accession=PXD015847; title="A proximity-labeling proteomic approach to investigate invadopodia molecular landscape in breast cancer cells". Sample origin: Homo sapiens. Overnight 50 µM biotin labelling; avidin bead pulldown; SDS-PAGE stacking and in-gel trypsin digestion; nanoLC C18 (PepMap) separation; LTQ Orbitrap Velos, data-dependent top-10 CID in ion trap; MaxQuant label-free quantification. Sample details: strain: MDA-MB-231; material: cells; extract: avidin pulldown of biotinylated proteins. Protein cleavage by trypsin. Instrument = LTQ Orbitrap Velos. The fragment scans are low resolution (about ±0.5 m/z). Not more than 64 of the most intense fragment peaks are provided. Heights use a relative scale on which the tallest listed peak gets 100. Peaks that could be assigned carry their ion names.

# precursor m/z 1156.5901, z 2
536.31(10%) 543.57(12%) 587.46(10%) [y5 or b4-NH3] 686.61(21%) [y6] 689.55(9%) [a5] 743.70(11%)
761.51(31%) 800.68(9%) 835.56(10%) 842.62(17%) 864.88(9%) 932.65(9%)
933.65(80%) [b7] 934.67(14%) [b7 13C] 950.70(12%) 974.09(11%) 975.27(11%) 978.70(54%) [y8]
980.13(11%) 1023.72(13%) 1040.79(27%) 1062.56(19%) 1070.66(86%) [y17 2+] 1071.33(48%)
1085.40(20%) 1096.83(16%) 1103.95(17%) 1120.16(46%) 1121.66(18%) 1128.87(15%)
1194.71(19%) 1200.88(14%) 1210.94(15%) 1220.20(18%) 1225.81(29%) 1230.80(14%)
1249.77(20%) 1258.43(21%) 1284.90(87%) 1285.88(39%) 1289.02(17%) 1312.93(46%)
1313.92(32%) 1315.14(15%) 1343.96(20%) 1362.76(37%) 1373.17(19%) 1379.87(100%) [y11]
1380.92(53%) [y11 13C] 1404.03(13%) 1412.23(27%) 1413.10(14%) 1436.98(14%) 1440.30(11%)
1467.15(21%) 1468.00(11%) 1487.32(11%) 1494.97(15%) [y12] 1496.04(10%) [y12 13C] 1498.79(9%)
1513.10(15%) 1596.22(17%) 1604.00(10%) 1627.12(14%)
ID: D(+57.02)RFQLTDC(+57.02)QIYEVLSVIR
Confidence: very weak, 25%
Other possibilities: (+57.02)-DRFQLTDC(+57.02)QIYEVLSVIR, very weak, 10%
Too few site-determining ions to place the modification firmly.
Observed mass: 2311.166 Da